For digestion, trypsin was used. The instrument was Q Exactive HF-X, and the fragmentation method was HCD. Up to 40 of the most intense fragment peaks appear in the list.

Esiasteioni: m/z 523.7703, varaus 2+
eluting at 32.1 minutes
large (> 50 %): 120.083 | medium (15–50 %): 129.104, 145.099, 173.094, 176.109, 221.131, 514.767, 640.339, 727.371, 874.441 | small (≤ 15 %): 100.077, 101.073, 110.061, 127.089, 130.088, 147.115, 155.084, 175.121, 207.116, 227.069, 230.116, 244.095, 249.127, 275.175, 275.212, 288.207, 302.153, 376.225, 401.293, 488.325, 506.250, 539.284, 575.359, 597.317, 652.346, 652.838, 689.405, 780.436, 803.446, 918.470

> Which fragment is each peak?
175.121 -> y1, 288.207 -> y2, 401.293 -> y3, 488.325 -> y4, 575.359 -> y5, 689.405 -> y6, 803.446 -> y7, 918.470 -> y8, 244.095 -> b2, 227.069 -> b2-17, 101.073 -> a1, 514.767 -> prec-18^2

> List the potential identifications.
* QDNNSSLLR (confidence 99%)

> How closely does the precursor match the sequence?
Calculated m/z 523.7649 implies an error of +10.3 ppm.

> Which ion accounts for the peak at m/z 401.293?
The peak at m/z 401.293 belongs to y3, i.e. the last 3 residues (LLR), charge 1+.